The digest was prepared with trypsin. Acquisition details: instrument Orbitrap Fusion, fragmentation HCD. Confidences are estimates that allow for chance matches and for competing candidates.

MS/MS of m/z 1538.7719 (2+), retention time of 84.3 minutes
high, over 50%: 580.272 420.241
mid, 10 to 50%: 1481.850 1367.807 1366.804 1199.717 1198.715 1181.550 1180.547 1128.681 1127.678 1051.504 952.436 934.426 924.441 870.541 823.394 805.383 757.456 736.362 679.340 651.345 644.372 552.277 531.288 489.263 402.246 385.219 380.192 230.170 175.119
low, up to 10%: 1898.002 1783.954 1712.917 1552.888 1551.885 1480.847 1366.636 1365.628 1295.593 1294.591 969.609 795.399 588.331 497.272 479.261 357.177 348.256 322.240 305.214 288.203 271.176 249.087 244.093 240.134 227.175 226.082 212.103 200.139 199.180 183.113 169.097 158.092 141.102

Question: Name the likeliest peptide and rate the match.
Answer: [TMTpro]-DC[Carbamidomethyl]VGSEVENAC[Carbamidomethyl]ANPAAGTVILLENLR, 99%

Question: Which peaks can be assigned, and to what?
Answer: 175.119 (y1); 288.203 (y2); 402.246 (y3); 531.288 (y4); 644.372 (y5); 757.456 (y6); 870.541 (y7); 969.609 (y8); 1127.678 (y10); 1198.715 (y11); 1366.804 (y13); 1480.847 (y14); 1551.885 (y15); 420.241 (b1); 580.272 (b2); 679.340 (b3); 736.362 (b4); 823.394 (b5); 952.436 (b6); 1051.504 (b7); 1180.547 (b8); 1294.591 (b9); 1365.628 (b10); 158.092 (y1-NH3); 271.176 (y2-NH3); 385.219 (y3-NH3); 805.383 (b5-H2O); 934.426 (b6-H2O); 552.277 (a2); 651.345 (a3); 795.399 (a5); 924.441 (a6); 141.102 (int. PA-CO); 169.097 (int. PA); 199.180 (int. IL-CO); 212.103 (int. NP); 226.082 (int. EN-H2O); 227.175 (int. IL); 240.134 (int. PAA); 244.093 (int. EN); 357.177 (int. LEN); 497.272 (int. PAAGTV); 305.214 (whole tag); 1128.681 (y10 M+1); 1181.550 (b8 M+1); 1199.717 (y11 M+1); 1295.593 (b9 M+1); 1366.636 (b10 M+1); 1367.807 (y13 M+1); 1481.850 (y14 M+1); 1552.888 (y15 M+1)

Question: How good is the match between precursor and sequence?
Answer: That is an error of +0.1 ppm, since the calculated m/z is 1538.7718.

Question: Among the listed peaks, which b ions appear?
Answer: b1, b2, b3, b4, b5, b6, b7, b8, b9 and b10.